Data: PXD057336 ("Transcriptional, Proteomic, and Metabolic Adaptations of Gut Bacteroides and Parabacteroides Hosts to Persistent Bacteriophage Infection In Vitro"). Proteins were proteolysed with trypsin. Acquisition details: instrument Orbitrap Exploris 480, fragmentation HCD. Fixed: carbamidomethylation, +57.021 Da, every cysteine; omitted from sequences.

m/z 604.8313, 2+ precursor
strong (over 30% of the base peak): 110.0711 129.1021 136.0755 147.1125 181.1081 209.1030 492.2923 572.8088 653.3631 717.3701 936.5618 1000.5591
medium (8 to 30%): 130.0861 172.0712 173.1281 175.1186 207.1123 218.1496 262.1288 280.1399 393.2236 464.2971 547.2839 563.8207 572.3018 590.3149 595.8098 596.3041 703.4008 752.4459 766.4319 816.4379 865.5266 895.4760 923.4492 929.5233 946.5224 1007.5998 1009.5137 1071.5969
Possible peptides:
- HAALVPM(+15.99)QVAR: 0.99
Modifications: oxidation on M7 | Monoisotopic mass: 1207.6496 Da | Precursor mass error: -1.3 ppm | Explained intensity: 55% | Bonds covered: 6 of 10 | Neutral mass: 1207.648 Da | Stretches of unproven order: P6-A10
Assigned peaks:
110.07,Imm-H
175.12,y1
181.11,a2
209.10,b2
262.13,b3-H2O
280.14,b3
393.22,b4
464.30,a5
492.29,b5
717.37,y6
816.44,y7
865.53,y8-CH4SO
929.52,y8
936.56,y9-CH4SO
1000.56,y9
1007.60,y10-CH4SO
1071.60,y10